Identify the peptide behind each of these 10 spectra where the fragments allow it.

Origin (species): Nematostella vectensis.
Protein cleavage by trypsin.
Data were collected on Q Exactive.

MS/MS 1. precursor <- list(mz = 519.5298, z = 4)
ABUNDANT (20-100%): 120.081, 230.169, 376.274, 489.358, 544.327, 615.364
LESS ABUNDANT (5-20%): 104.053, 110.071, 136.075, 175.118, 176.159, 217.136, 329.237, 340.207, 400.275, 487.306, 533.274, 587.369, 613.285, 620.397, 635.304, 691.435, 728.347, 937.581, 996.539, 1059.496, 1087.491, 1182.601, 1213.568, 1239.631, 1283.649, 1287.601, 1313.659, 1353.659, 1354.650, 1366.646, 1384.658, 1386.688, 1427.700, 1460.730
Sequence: [+229.1629]-VASGAFTGEISPAMIK[+229.1629] + a potassium ion in place of a proton (+37.956 Da) (site open)
Confidence: 0.90
Alternatives: none found
Protein match: Triosephosphate isomerase (NEMVEDRAFT_v1g166299, A7S4D2)
Annotation: 120.081 [imm. F] | 376.274 [y1] | 544.327 [b4] | 230.169 [whole tag] | 615.364 [b5] | 489.358 [y2] | 104.053 [imm. M] | 620.397 [y3] | 1087.491 [b9] | 587.369 [a5] | 1384.658 [b12] | 1313.659 [y10] | 329.237 [b1] | 487.306 [b3] | 691.435 [y4] | 1059.496 [a9] | 400.275 [b2] | 1460.730 [y11] | 1287.601 [b11] | 1366.646 [b12-H2O]

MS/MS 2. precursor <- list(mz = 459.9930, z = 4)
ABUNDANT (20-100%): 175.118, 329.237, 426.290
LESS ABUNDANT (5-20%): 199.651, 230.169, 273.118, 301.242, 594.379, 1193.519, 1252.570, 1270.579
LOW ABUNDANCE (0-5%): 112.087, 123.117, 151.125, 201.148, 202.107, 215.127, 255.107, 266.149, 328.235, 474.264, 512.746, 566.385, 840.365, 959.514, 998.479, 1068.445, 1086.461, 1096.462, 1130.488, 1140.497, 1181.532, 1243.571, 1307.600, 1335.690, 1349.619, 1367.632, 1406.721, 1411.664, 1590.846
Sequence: [+229.1629]-VPPAINQFTQALDR with a calcium ion in place of two protons (+37.947 Da) (unlocalised)
Confidence: 0.40
Alternatives: something unlisted (confidence 0.60)
Annotation: 329.237 [b1] | 175.118 [y1] | 426.290 [b2] | 301.242 [a1] | 230.169 [whole tag] | 594.379 [b4] | 1411.664 [y12] | 112.087 [imm. R-NH3] | 1243.571 [y10] | 566.385 [a4] | 266.149 [int. PPA] | 1130.488 [y9]

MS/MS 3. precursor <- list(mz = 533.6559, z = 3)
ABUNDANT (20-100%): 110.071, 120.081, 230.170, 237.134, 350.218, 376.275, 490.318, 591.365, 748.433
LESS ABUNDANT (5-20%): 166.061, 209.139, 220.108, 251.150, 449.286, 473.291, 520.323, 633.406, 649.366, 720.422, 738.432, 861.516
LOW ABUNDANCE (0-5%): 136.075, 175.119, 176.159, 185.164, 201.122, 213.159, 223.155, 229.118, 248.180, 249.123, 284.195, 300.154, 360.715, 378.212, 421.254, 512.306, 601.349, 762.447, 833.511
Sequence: VHLVALDIFTNK[+229.1629]
Confidence: 0.99
Alternatives: none found
Precursor mass error: +4.0 ppm | Matched intensity: 89% | Protein match: Eukaryotic translation initiation factor 5A (NEMVEDRAFT_v1g176002, A7T0N1)
Annotation: 120.081 [imm. F] | 490.318 [y2] | 350.218 [b3] | 591.365 [y3] | 237.134 [b2] | 748.433 [b7] | 230.170 [whole tag] | 110.071 [imm. H] | 376.275 [y1] | 520.323 [b5] | 449.286 [b4] | 738.432 [y4] | 251.150 [int. HL] | 720.422 [y4-H2O] | 633.406 [b6] | 473.291 [y2-NH3] | 861.516 [b8] | 209.139 [a2] | 360.715 [y4-H2O++] | 213.159 [int. LV] | 185.164 [int. LV-CO] | 421.254 [int. HLVA] | 249.123 [int. FT] | 229.118 [int. LD] | 223.155 [int. HL-CO] | 284.195 [int. LVA] | 300.154 [int. ALD] | 833.511 [y5-H2O] | 201.122 [int. LD-CO]

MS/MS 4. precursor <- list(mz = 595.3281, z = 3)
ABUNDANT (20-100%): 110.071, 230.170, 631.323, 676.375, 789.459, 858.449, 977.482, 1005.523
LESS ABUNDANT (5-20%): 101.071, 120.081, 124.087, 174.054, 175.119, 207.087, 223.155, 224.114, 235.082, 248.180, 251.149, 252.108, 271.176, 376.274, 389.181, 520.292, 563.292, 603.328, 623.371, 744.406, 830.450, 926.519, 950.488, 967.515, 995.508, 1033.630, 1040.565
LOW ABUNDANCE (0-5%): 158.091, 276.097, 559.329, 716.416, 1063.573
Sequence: [+229.1629]-SADQINHLIGW[+31.9898]IR
Confidence: 0.85
Alternatives: something unlisted (confidence 0.15)
Precursor mass error: +2.5 ppm | Matched intensity: 74%
Annotation: 110.071 [imm. H] | 631.323 [b4] | 676.375 [y5] | 858.449 [b6] | 789.459 [y6] | 230.170 [whole tag] | 563.292 [y4] | 175.119 [y1] | 744.406 [b5] | 926.519 [y7] | 995.508 [b7] | 967.515 [a7] | 223.155 [int. HL-CO] | 101.071 [imm. Q] | 603.328 [a4] | 1040.565 [y8] | 252.108 [int. NH] | 389.181 [int. IGW[+31.9898]] | 224.114 [int. NH-CO] | 251.149 [int. HL] | 830.450 [a6] | 271.176 [y2-NH3] | 276.097 [int. GW[+31.9898]] | 158.091 [y1-NH3] | 716.416 [a5]

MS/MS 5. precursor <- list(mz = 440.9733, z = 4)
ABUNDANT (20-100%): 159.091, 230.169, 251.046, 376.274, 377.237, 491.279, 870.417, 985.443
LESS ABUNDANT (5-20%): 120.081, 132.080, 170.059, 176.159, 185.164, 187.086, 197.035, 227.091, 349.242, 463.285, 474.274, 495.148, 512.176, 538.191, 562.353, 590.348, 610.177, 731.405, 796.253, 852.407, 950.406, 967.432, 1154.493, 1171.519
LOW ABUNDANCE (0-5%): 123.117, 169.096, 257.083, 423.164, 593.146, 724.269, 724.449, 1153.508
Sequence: [+229.1629]-FNVWDVGGQDK[+229.1629], carrying a calcium ion in place of two protons (+37.947 Da) at an undetermined site
Confidence: 0.90
Alternatives: none found
Annotation: 159.091 [imm. W] | 491.279 [b2] | 376.274 [y1] | 230.169 [whole tag] | 377.237 [b1] | 985.443 [y7] | 562.353 [a3] | 590.348 [b3] | 463.285 [a2] | 1171.519 [y8] | 474.274 [y2-NH3] | 967.432 [y7-H2O] | 349.242 [a1] | 120.081 [imm. F] | 1154.493 [y8-NH3] | 1153.508 [y8-H2O]

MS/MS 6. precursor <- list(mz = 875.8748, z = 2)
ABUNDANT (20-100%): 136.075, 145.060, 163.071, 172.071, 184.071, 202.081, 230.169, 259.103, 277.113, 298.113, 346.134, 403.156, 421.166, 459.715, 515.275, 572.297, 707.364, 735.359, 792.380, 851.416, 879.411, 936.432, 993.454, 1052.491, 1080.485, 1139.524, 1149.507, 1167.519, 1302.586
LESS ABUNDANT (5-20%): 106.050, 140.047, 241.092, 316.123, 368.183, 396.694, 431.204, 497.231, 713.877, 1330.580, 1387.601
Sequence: [+229.1629]-GGGGGGYGSGGSSYGSGGGS
Confidence: 0.99
Alternatives: none found
Precursor mass error: -2.4 ppm | Matched intensity: 86% | Protein match: Keratin, type II cytoskeletal 1 (KRT1, P04264)
Annotation: 136.075 [imm. Y] | 735.359 [b7] | 259.103 [y4-H2O] | 572.297 [b6] | 792.380 [b8] | 202.081 [y3-H2O] | 707.364 [a7] | 879.411 [b9] | 1167.519 [b13] | 145.060 [y2-H2O] | 993.454 [b11] | 1302.586 [a14] | 1080.485 [b12] | 1149.507 [b13-H2O] | 1139.524 [a13] | 403.156 [y6-H2O] | 1052.491 [a12] | 936.432 [b10] | 230.169 [whole tag] | 163.071 [y2] | 421.166 [y6] | 277.113 [y4] | 515.275 [b5] | 851.416 [a9] | 346.134 [y5-H2O] | 172.071 [int. GGG] | 1330.580 [b14] | 106.050 [y1] | 1387.601 [b15]

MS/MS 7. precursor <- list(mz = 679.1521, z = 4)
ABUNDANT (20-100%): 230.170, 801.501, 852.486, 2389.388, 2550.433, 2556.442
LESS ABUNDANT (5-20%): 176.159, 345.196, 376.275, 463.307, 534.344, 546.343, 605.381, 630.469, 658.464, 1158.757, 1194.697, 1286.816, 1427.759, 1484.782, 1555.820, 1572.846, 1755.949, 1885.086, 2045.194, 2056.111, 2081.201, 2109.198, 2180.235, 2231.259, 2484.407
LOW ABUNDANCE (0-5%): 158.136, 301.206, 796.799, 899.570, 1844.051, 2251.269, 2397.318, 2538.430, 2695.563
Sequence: [+229.1629]-AK[+229.1629]PGSGGGGGGGEGAK[+229.1629]PVAASK[+229.1629]
Confidence: 0.99
Alternatives: none found
Precursor mass error: +3.6 ppm | Matched intensity: 38% | Protein match: TOG domain-containing protein (NEMVEDRAFT_v1g183698, A7RZB8)
Annotation: 230.170 [whole tag] | 801.501 [y6] | 658.464 [b2] | 605.381 [y4] | 630.469 [a2] | 534.344 [y3] | 2056.111 [y20] | 463.307 [y2] | 1427.759 [b13] | 1286.816 [y9] | 2109.198 [b18] | 376.275 [y1] | 2180.235 [b19] | 1158.757 [y7] | 1555.820 [b15] | 1484.782 [b14] | 2081.201 [a18] | 301.206 [b1] | 899.570 [b5] | 2251.269 [b20]

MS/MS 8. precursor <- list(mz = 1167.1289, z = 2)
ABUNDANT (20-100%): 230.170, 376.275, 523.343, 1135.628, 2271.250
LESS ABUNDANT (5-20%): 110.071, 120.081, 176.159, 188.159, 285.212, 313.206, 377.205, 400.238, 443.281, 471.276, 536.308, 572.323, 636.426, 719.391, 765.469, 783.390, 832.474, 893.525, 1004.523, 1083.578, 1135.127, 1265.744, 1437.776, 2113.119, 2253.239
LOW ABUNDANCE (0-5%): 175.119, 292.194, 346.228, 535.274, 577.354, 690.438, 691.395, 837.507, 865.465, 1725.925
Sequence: [+229.1629]-M[+15.9949]SATFIGN[+0.9840]STAIQELFK[+229.1629]
Confidence: 0.95
Alternatives: none found
Precursor mass error: +1.8 ppm | Matched intensity: 50%
Annotation: 230.170 [whole tag] | 376.275 [y1] | 523.343 [y2] | 719.391 [y11++] | 572.323 [b4-CH4SO] | 636.426 [y3] | 1004.523 [b8-CH4SO] | 832.474 [b6-CH4SO] | 471.276 [b3-CH4SO] | 1135.127 [precursor-CH4SO++] | 765.469 [y4] | 893.525 [y5] | 400.238 [b2-CH4SO] | 783.390 [b5] | 120.081 [imm. F] | 1437.776 [y11] | 377.205 [b1] | 535.274 [b3]

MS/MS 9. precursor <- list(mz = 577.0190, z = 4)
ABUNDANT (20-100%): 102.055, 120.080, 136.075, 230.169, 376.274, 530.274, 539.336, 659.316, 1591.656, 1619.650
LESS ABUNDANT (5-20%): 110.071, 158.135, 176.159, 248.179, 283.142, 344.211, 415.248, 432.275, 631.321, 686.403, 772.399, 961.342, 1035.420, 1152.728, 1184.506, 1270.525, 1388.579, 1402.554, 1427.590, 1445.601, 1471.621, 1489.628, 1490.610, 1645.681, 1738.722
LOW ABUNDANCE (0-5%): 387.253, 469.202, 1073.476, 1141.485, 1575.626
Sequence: [+229.1629]-NADEITTEEYGEFYK[+229.1629] and a calcium ion in place of two protons (+37.947 Da), position not fixed by the fragments
Confidence: 0.90
Alternatives: none found
Annotation: 376.274 [y1] | 120.080 [imm. F] | 539.336 [y2] | 530.274 [b3] | 136.075 [imm. Y] | 659.316 [b4] | 230.169 [whole tag] | 1591.656 [a12] | 1619.650 [b12] | 102.055 [imm. E] | 686.403 [y3] | 415.248 [b2] | 631.321 [a4] | 344.211 [b1] | 1270.525 [b9] | 1490.610 [b11] | 772.399 [b5] | 1141.485 [b8] | 387.253 [a2]

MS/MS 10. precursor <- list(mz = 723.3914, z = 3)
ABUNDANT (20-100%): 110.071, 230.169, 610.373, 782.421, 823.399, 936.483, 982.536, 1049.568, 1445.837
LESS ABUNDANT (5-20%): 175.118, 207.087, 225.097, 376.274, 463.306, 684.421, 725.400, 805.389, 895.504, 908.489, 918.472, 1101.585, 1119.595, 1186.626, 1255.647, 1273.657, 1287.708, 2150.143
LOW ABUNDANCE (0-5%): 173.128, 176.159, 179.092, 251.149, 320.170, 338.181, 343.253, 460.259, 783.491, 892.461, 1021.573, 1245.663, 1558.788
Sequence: [+229.1629]-VINQVLTEM[+15.9949]DGMN[+0.9840]VK[+229.1629] picked at isotope +2
Confidence: 0.25
Alternatives: [+229.1629]-VINQVLTEM[+15.9949]DGMNVK[+229.1629] picked at isotope +3 (confidence 0.05); something unlisted (confidence 0.70)
Annotation, assuming the first: 230.169 [whole tag] | 376.274 [y1] | 684.421 [b4] | 783.491 [b5] | 1558.788 [b12-H2O]